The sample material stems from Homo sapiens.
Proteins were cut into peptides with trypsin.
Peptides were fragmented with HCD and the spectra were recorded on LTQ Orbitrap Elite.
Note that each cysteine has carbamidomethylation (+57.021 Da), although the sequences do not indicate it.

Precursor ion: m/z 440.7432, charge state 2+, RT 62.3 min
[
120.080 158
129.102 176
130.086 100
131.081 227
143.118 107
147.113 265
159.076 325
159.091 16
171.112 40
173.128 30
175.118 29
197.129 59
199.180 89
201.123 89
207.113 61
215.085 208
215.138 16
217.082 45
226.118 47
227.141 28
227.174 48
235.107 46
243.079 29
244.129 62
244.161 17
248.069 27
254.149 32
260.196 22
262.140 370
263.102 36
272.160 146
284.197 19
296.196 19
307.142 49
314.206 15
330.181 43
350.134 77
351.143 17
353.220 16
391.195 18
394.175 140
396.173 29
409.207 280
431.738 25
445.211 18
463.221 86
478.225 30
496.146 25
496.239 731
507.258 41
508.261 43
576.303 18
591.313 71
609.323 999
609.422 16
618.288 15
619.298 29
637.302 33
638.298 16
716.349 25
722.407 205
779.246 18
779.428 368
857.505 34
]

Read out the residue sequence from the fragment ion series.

Precursor record: m/z 440.7432 | charge 2+ | neutral mass 879.472 Da.

We read the y series from the C-terminus, starting from water plus a proton (19.018):
y1 147.113: +128.095 = K
y2 262.140: +115.027 = D
y3 409.207: +147.067 = F
y4 496.239: +87.032 = S
y5 609.323: +113.084 = L/I
y6 722.407: +113.084 = L/I
y7 779.428: +57.021 = G
Gap between the last y ion and the whole peptide (MH+): 101.05 = T

The b series goes from the N-terminus, and its starting value is a proton (1.007):
b2 159.076: +158.069 = a gap that may be A + S, or G + T (this step gives no order)
b3 272.160: +113.084 = L/I

We match the spectrum to TGILSFDK, calculated mass 879.470 Da. Note that the steps do not separate L from I.

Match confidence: 99%
Peak annotations: 147.11 [y1], 262.14 [y2], 409.21 [y3], 496.24 [y4], 609.32 [y5], 722.41 [y6], 779.43 [y7], 159.08 [b2], 272.16 [b3], 129.10 [y1-H2O], 130.09 [y1-NH3], 244.13 [y2-H2O], 391.20 [y3-H2O], 478.23 [y4-H2O], 591.31 [y5-H2O], 254.15 [b3-H2O], 131.08 [a2], 431.74 [prec-H2O^2+], 143.12 [int. GI-CO], 171.11 [int. GI], 173.13 [int. LS-CO], 199.18 [int. IL-CO], 201.12 [int. LS], 207.11 [int. SF-CO], 227.17 [int. IL], 235.11 [int. SF], 263.10 [int. FD], 284.20 [int. GIL], 296.20 [int. ILS-H2O], 314.21 [int. ILS], 350.13 [int. SFD], 463.22 [int. LSFD], 120.08 [Imm-F]